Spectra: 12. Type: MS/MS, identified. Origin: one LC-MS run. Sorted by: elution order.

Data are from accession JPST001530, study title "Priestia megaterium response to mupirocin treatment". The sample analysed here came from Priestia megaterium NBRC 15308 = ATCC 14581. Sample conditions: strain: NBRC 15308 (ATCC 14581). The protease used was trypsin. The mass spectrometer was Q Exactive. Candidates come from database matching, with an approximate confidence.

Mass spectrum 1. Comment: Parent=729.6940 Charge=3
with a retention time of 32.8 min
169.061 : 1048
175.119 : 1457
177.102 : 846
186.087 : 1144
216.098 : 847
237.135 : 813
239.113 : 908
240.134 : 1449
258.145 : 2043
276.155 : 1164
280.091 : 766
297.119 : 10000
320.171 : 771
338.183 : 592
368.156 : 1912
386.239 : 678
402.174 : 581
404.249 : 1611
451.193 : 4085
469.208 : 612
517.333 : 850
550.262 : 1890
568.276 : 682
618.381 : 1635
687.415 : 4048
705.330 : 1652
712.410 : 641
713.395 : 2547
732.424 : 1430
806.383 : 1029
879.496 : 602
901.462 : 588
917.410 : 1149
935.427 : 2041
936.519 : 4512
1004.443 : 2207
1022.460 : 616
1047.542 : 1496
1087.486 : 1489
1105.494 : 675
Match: (pyro)-QGQATVHTESTQGFNTLKEK (confidence 0.99)
Modifications: cyclisation to pyroglutamate on the N-terminus
Formula: C93H147N27O34
Identified fragments:
169.061	b2
186.087	GQ internal
216.098	NT internal
237.135	VH internal
239.113	HT internal
258.145	y2-18
276.155	y2
280.091	b3-17
297.119	b3
320.171	TVH-18 internal
338.183	TVH internal
368.156	b4
386.239	y3-18
404.249	y3
451.193	b5-18
469.208	b5
517.333	y4
550.262	b6-18
568.276	b6
618.381	y5
705.330	b7
732.424	y6
806.383	b8
879.496	y7
901.462	y16-18^2
917.410	b9-18
935.427	b9
936.519	y8
1004.443	b10-18
1022.460	b10
1047.542	y9-17
1105.494	b11-18

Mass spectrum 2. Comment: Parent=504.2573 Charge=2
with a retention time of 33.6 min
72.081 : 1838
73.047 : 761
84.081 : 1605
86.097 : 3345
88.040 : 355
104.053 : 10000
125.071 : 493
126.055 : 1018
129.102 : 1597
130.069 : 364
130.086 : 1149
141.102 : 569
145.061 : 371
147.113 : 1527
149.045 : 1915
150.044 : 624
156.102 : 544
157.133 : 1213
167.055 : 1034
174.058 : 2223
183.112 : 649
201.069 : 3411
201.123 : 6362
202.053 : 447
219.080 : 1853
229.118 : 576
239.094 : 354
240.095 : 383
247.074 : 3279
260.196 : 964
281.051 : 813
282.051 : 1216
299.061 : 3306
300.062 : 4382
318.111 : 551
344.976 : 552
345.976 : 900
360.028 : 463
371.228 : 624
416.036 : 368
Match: MDATTVELK (confidence 0.99)
Modifications: none
Formula: C42H74N10O16S
Identified fragments:
72.081	immonium V
84.081	immonium K-17
86.097	immonium L/I
88.040	immonium D
104.053	immonium M
129.102	y1-18
130.086	y1-17
147.113	y1
219.080	a2
247.074	b2
260.196	y2
318.111	b3
371.228	y3-18

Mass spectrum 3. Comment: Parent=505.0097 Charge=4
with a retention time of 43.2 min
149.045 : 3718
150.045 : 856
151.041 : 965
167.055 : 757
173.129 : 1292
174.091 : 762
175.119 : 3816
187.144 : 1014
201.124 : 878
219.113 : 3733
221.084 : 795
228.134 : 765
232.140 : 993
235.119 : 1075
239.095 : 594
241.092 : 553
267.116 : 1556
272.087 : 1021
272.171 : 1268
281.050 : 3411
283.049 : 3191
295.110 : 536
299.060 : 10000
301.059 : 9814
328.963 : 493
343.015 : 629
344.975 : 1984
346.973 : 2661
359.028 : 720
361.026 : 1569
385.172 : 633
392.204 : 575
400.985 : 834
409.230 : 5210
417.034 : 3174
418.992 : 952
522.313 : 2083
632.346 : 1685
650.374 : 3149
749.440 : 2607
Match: YMNKETVDSSIVQLPHR (confidence 0.90)
Modifications: none
Formula: C87H141N25O28S
Identified fragments:
175.119	y1
267.116	a2
295.110	b2
392.204	y3-17
409.230	y3
522.313	y4
650.374	y5
749.440	y6

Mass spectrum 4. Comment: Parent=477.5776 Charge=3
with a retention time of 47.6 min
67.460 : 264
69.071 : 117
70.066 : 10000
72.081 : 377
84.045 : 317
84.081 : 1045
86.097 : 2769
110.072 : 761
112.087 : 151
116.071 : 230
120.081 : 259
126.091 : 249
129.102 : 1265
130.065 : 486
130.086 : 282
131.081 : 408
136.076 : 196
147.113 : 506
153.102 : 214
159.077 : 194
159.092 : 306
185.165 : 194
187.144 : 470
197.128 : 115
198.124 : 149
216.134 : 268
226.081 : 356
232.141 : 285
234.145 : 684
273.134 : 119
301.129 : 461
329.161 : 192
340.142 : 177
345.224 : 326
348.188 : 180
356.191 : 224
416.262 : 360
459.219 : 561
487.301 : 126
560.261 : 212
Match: HYTWPTASAALGR (confidence 0.90)
Modifications: none
Formula: C65H95N19O18
Identified fragments:
70.066	immonium P
86.097	immonium L/I
110.072	immonium H
112.087	immonium R-17
131.081	AS-28 internal
136.076	immonium Y
159.077	AS internal
159.092	immonium W
232.141	y2
273.134	a2
301.129	b2
345.224	y3
416.262	y4
487.301	y5

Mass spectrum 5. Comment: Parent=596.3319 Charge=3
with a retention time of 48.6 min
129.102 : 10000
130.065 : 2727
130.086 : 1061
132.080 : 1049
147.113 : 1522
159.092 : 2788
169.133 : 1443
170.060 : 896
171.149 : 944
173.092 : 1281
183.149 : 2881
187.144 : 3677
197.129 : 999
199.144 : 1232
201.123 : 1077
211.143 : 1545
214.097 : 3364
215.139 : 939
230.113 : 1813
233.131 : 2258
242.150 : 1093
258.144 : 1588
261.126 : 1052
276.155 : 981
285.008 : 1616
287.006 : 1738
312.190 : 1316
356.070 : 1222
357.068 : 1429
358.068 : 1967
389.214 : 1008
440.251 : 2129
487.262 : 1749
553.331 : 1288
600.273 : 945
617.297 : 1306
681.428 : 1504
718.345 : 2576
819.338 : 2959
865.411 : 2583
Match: KLPITQLQFTNNNQK (confidence 0.90)
Modifications: none
Formula: C79H131N23O24
Identified fragments:
129.102	y1-18
130.086	y1-17
147.113	y1
258.144	y2-17
389.214	y3
600.273	y5-17
617.297	y5
681.428	b6
718.345	y6
865.411	y7

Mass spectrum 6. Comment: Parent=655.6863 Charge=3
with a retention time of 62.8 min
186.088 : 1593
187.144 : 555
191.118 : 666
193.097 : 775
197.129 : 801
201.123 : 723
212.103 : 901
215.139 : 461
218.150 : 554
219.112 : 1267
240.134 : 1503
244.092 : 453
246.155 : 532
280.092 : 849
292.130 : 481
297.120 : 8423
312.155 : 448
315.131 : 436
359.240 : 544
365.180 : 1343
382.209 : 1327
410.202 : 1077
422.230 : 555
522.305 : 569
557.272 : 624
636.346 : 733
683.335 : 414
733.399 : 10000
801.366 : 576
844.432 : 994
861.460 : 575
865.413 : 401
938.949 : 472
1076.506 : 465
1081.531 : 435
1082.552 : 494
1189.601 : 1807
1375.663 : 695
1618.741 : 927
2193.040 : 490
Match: IKEAIDTLGYQPNYLAR (confidence 0.90)
Modifications: none
Formula: C89H141N23O27
Identified fragments:
246.155	y2
359.240	y3
522.305	y4
636.346	y5
733.399	y6
844.432	y7-17
861.460	y7
1081.531	y9
Probable co-eluting peptide: EGQIFAVEKNEADLENCRENLAK (4+, m/z 655.82): y2 218.150, b3 315.131, y10 1189.601, y12 1375.663, y14 1618.741

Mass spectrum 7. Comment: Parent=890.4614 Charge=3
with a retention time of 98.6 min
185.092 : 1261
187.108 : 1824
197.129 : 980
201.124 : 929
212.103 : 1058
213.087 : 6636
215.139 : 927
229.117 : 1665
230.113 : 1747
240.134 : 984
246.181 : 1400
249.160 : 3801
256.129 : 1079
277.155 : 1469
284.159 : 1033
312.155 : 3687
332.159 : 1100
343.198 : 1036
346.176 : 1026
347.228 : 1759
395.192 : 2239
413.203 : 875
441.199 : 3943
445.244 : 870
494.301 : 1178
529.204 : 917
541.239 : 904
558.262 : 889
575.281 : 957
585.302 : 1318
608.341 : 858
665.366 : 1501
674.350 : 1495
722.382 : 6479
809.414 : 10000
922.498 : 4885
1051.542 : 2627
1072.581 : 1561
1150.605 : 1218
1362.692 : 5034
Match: YLSAASVSSVLTQPDVEISGGNFTVK (confidence 0.90)
Modifications: none
Formula: C118H189N29O41
Identified fragments:
185.092	PD-28 internal
187.108	SV internal
197.129	LT-18 internal
201.124	LS internal
212.103	TQ-18 internal
213.087	PD internal
215.139	LT internal
229.117	VE internal
230.113	TQ internal
246.181	y2
249.160	a2
277.155	b2
312.155	PDV internal
343.198	LTQ internal
346.176	b3-18
347.228	y3
441.199	PDVE internal
494.301	y4
575.281	b6-18
608.341	y5
665.366	y6
674.350	b7-18
722.382	y7
809.414	y8
922.498	y9
1051.542	y10
1150.605	y11
1362.692	y13

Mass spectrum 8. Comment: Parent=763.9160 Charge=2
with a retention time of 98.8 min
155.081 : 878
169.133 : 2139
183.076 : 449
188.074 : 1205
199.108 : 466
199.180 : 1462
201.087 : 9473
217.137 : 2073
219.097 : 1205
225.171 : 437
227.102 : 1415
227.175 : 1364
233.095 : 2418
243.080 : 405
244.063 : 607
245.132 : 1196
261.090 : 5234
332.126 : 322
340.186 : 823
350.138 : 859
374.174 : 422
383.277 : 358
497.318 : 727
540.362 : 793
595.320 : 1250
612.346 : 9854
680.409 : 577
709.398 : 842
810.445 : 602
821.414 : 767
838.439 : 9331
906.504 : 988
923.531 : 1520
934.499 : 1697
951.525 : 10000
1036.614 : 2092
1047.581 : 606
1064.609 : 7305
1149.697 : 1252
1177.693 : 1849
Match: RLLNDPELLLMEA (confidence 0.99)
Modifications: none
Formula: C67H115N17O21S
Identified fragments:
199.108	PE-28 internal
199.180	LL-28 internal
201.087	y2-18
217.137	LM-28 internal
219.097	y2
227.102	PE internal
227.175	LL internal
233.095	ME-28 internal
243.080	ME-18 internal
245.132	LM internal
261.090	ME internal
332.126	y3-18
340.186	PEL internal
350.138	y3
374.174	LME internal
383.277	b3
497.318	b4
595.320	b5-17
612.346	b5
709.398	b6
810.445	a7
821.414	b7-17
838.439	b7
923.531	a8
934.499	b8-17
951.525	b8
1036.614	a9
1047.581	b9-17
1064.609	b9
1149.697	a10
1177.693	b10

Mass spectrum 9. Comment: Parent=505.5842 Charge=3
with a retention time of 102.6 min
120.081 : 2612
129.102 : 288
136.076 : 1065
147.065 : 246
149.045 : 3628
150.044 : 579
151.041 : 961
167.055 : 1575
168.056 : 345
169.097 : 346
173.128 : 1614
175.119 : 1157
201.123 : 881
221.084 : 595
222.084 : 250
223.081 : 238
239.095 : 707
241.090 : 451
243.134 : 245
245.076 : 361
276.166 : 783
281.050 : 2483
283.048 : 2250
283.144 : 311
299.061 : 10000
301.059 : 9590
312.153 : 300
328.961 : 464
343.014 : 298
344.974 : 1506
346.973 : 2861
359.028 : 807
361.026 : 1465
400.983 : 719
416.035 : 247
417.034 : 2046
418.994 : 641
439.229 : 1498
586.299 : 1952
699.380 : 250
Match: SLEDIEELFYTR (confidence 0.99)
Modifications: none
Formula: C68H103N15O24
Identified fragments:
120.081	immonium F
136.076	immonium Y
173.128	a2
175.119	y1
201.123	b2
276.166	y2
312.153	b3-18
439.229	y3
586.299	y4
699.380	y5

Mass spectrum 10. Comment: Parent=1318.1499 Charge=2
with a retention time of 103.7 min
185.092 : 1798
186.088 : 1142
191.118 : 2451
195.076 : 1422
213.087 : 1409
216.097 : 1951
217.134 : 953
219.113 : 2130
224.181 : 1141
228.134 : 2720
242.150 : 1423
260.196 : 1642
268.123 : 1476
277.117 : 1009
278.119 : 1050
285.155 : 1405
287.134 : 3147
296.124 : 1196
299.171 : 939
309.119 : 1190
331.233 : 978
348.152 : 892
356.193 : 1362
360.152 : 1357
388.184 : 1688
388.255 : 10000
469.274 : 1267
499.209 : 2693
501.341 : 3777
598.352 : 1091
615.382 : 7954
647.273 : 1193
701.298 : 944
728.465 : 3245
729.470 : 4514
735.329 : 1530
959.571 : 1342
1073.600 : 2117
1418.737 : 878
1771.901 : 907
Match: AFETTNAIENGADEVDMVINIGALK (confidence 0.90)
Modifications: none
Formula: C113H183N29O41S
Identified fragments:
186.088	NA internal
191.118	a2
216.097	TN internal
219.113	b2
228.134	IN internal
242.150	IGA internal
260.196	y2
277.117	FE internal
285.155	NIG internal
287.134	TNA internal
299.171	NAI internal
331.233	y3
348.152	b3
356.193	NIGA internal
388.184	TTNA internal
388.255	y4
501.341	y5
598.352	y6-17
615.382	y6
728.465	y7
735.329	b7
1073.600	y10

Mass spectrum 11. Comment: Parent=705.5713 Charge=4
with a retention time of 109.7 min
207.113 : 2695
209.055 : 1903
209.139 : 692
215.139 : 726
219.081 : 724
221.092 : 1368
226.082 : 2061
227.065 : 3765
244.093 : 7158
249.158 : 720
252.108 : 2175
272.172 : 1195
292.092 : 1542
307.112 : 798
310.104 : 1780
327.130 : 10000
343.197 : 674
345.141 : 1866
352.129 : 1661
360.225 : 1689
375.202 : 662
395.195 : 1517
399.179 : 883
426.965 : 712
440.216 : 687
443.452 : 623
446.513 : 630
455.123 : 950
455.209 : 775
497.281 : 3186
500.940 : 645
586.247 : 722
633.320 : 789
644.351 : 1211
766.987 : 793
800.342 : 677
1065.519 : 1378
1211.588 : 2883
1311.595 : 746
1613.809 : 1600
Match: DQTIYGMVDMMSHVFEQYFHNVK (confidence 0.90)
Modifications: none
Formula: C126H183N31O37S3
Identified fragments:
215.139	TI internal
219.081	MS internal
221.092	YG internal
226.082	b2-18
227.065	b2-17
244.093	b2
252.108	HN internal
327.130	b3-18
343.197	y3-17
345.141	b3
360.225	y3
399.179	FHN internal
440.216	b4-18
455.209	MSHV internal
497.281	y4
644.351	y5
1211.588	y9

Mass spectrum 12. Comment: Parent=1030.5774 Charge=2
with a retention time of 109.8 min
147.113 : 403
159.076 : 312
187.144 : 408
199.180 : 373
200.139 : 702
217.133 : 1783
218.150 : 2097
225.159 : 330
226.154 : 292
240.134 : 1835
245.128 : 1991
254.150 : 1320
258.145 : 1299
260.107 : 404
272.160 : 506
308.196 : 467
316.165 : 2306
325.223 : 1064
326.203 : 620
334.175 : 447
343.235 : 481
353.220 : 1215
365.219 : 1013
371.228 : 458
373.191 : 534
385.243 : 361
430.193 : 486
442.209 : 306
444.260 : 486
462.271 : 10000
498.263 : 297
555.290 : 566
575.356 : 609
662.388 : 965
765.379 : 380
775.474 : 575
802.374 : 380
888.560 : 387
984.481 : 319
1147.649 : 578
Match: VGTLIDSNIMQLLSIPFAK (confidence 0.99)
Modifications: none
Formula: C94H158N22O27S
Identified fragments:
147.113	y1
159.076	GT internal
200.139	y2-18
217.133	PF-28 internal
218.150	y2
240.134	b3-18
245.128	PF internal
254.150	GTL-18 internal
258.145	b3
260.107	MQ internal
272.160	GTL internal
316.165	PFA internal
343.235	a4
353.220	b4-18
365.219	y3
371.228	b4
373.191	IMQ internal
385.243	GTLI internal
430.193	IDSN internal
444.260	y4-18
462.271	y4
575.356	y5
662.388	y6
775.474	y7
888.560	y8
1147.649	y10